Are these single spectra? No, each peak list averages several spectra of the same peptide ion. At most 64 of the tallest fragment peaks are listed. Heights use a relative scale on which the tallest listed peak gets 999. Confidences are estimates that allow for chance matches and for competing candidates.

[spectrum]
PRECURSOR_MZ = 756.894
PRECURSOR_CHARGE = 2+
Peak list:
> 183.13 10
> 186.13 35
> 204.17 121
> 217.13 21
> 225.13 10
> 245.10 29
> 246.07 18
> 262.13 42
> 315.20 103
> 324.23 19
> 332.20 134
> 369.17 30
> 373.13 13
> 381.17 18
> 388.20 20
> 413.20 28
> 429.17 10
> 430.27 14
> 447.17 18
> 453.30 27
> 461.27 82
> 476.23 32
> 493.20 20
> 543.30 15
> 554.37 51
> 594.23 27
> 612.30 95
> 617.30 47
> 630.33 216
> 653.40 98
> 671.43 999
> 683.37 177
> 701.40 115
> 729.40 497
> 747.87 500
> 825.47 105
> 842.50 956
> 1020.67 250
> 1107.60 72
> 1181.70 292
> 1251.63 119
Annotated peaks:
  186.13 y2-H2O+
  204.17 y2+
  245.10 b2-NH3+
  262.13 b2+
  315.20 y3-NH3+
  332.20 y3+ or b3-NH3+
  388.20 b4-H2O+
  461.27 y4+
  476.23 b5-NH3+
  493.20 b5+
  554.37 y10++
  612.30 b6-H2O+
  617.30 y12-H2O++
  630.33 b6+
  653.40 y6-H2O+
  671.43 y6+
  683.37 y13++
  701.40 a7+
  729.40 b7+
  747.87 parent-H2O++
  825.47 b8-NH3+
  842.50 b8+
  1020.67 y9+
  1107.60 y10+
  1181.70 b11+
  1251.63 y12+
Sequence: FNSGSHVLPLEQGK
Conf.: 0.99
Modified residues: none
Chemical formula: C67H105N19O21
Theoretical neutral mass: 1511.7732 Da
Cleavages seen: 10 of 13
From protein: Alpha-1-macroglobulin (A1m, Q63041)

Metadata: The sample derives from Rattus norvegicus. Frag. method: CID. MS2 resolution: low (0.5 m/z tolerance).